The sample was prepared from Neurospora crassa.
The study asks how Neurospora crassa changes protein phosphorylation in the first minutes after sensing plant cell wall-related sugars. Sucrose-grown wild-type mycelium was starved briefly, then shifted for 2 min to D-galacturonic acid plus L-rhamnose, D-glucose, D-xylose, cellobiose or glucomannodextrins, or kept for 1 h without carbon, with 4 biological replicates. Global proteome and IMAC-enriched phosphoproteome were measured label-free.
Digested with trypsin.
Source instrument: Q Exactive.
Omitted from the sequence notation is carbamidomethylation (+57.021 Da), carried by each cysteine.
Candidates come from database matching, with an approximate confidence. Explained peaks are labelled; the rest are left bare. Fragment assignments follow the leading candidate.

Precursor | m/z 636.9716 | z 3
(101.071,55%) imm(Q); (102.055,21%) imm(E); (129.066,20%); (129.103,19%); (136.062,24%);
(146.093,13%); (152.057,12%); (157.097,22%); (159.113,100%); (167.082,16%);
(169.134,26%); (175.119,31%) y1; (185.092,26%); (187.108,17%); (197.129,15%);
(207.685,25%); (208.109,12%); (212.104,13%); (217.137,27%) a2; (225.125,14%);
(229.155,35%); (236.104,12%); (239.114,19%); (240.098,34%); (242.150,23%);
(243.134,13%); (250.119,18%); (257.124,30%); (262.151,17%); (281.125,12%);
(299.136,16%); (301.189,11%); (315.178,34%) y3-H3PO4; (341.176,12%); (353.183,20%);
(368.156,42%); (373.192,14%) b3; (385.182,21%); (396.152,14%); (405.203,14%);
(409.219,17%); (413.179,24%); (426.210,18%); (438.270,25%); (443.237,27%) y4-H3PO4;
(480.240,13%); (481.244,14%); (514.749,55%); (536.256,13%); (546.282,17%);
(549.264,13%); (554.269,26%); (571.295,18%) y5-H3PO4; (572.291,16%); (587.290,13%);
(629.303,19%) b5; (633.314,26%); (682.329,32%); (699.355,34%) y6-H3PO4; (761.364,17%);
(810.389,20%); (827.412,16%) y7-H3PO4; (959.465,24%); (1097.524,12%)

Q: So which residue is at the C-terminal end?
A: R = arginine.

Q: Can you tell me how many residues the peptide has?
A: Residue count: 15.

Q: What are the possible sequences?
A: IMQQQLELQQQQAS(+79.97)R
Conf.: very high
Other possibilities: none close

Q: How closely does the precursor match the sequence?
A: The m/z should be 636.9714 in theory, so the error is +0.3 ppm.

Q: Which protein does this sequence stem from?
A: Structural maintenance of chromosomes protein 4 (NCU09063, Q7S1T6), residues 193 to 207.

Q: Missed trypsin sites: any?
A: Count: 0.

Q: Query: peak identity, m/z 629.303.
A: m/z 629.303 is assigned as b5, that is, the first 5 residues (IMQQQ), charge 1+.